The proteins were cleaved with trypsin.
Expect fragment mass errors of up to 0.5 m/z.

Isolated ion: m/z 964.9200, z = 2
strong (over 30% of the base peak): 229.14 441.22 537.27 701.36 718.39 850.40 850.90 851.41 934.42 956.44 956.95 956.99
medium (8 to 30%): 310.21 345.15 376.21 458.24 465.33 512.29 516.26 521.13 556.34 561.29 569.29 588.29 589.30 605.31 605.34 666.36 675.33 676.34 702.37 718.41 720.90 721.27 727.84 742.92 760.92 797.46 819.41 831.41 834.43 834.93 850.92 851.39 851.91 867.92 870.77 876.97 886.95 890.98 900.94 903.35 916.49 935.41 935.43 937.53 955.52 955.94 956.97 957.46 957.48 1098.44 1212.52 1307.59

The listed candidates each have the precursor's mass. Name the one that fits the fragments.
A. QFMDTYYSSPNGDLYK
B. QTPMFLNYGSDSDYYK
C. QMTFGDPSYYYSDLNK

Chosen: B (QTPMFLNYGSDSDYYK). Matching b and y ions: 2 for A, 10 for B and 2 for C.

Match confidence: firm
Marked peaks:
m/z 675.33: y5
m/z 934.42: y8
m/z 850.40: y14²⁺
m/z 900.94: y15²⁺
m/z 458.24: b4
m/z 605.34: b5
m/z 718.39: b6
m/z 1307.59: y11-NH3
m/z 441.22: b4-NH3
m/z 701.36: b6-NH3
m/z 310.21: y2 or b3-NH3
m/z 588.29: y4 or b5-NH3
m/z 955.94: precursor-H2O²⁺
m/z 935.41: y8 isotope